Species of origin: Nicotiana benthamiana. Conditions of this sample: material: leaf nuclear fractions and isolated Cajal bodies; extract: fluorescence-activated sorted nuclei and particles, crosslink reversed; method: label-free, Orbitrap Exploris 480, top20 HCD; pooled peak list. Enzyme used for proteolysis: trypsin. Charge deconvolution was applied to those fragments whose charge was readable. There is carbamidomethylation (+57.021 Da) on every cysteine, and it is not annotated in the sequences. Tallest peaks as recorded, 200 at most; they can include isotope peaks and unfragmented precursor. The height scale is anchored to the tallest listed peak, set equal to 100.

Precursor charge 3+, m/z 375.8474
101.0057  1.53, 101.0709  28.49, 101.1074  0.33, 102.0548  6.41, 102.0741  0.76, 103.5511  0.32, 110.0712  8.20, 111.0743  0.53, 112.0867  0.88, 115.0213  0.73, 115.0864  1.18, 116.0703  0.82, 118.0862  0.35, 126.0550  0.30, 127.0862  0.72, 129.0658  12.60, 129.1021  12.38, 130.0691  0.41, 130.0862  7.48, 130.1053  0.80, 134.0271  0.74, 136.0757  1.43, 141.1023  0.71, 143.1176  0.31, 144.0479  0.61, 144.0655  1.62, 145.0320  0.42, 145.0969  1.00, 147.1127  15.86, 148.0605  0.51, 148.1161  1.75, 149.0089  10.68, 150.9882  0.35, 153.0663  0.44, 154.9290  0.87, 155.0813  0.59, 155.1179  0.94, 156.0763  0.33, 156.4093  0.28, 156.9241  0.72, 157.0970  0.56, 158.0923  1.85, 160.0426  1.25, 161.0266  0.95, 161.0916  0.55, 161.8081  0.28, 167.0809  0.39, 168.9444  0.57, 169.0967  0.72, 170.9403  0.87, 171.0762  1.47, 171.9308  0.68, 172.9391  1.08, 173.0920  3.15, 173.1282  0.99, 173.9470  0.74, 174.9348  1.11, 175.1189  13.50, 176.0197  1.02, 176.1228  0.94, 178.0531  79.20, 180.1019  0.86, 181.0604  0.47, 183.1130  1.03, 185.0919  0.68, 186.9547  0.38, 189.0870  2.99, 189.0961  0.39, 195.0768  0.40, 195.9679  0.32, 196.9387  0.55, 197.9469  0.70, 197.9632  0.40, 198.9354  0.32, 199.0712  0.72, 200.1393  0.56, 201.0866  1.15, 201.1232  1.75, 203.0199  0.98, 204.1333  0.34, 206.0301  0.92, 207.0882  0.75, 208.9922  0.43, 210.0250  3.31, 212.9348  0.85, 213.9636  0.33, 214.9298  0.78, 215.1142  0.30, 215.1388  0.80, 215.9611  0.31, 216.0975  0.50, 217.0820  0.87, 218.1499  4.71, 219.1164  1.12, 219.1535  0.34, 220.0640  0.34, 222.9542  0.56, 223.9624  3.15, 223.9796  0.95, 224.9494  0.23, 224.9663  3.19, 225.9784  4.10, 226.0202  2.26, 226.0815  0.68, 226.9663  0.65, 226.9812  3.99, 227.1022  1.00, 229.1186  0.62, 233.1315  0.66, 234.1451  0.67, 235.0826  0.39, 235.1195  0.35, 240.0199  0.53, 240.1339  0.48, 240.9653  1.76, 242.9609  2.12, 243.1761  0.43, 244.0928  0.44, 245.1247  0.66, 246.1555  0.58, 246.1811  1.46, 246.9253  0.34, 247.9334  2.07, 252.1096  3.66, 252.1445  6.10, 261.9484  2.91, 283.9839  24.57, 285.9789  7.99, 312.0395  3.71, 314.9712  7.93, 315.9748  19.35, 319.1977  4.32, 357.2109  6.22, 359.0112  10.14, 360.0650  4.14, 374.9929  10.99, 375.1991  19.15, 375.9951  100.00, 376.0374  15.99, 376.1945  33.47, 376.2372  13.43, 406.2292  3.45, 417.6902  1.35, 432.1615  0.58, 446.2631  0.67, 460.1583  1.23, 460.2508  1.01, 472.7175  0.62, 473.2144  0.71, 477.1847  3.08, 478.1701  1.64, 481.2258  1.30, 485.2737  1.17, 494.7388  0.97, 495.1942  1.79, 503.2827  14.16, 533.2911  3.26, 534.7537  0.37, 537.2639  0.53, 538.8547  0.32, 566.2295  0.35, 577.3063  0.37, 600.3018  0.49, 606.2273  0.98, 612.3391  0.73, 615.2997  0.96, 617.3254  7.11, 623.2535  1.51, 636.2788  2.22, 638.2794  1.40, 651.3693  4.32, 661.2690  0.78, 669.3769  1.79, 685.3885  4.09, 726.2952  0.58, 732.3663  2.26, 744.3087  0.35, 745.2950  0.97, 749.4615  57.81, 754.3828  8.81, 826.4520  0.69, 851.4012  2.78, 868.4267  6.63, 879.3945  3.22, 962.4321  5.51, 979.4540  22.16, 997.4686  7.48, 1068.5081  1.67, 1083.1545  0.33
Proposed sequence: GAENHNPSTAK (confidence 99%)
PTMs: none; Theoretical neutral mass: 1124.5210 Da; Mass error: -0.6 ppm; Cleavages seen: 10 of 10; Observed mass: 1124.520 Da; Stretches of unproven order: none
Fragment ions:
147.1127	y1
218.1499	y2
319.1977	y3
406.2292	y4
503.2827	y5
252.1445	y5++
617.3254	y6
754.3828	y7
868.4267	y8
997.4686	y9
1068.5081	y10
534.7537	y10++
129.0658	b2
623.2535	b6
129.1021	y1-H2O
130.0862	y1-NH3
200.1393	y2-H2O
201.1232	y2-NH3
485.2737	y5-H2O
600.3018	y6-NH3
851.4012	y8-NH3
979.4540	y9-H2O
606.2273	b6-NH3
101.0709	a2
495.1942	int. ENHN
101.1074	immonium K
102.0548	immonium E
110.0712	immonium H
102.0741	a2 M+1
111.0743	immonium H M+1
130.0691	b2 M+1
130.1053	y1-H2O M+1
148.1161	y1 M+1
219.1535	y2 M+1